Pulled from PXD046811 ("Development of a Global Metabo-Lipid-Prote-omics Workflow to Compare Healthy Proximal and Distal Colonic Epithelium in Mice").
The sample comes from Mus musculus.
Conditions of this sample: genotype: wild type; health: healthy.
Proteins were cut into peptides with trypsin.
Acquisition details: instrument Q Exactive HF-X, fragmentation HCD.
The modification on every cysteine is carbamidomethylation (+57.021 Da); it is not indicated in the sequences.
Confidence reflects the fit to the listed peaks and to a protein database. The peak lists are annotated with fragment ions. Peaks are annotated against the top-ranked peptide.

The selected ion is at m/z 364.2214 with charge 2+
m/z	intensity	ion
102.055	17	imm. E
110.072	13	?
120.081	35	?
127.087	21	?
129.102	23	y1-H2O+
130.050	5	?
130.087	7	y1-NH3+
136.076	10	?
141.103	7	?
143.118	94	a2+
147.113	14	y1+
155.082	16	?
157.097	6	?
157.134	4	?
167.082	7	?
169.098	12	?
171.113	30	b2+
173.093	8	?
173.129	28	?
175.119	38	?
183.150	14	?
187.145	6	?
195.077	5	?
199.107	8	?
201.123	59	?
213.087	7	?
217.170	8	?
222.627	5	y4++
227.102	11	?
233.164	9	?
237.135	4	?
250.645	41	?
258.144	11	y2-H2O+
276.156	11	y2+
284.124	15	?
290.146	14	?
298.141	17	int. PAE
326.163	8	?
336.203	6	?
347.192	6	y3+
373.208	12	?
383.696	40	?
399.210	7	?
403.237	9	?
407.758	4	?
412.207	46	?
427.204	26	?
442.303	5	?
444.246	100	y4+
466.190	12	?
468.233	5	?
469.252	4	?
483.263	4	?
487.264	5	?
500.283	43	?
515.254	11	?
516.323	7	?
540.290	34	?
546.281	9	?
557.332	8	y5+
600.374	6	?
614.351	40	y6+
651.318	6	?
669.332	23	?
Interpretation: LGIPAEK [almost certain, 99%]
Modifications: none; Formula: C33H58N8O10; Calculated monoisotopic mass: 726.4276 Da; Precursor mass error: +0.9 ppm; Share of listed intensity explained: 34%; Cleavages seen: 6 of 6; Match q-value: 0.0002; Neutral mass: 726.428 Da; Stretches of unproven order: none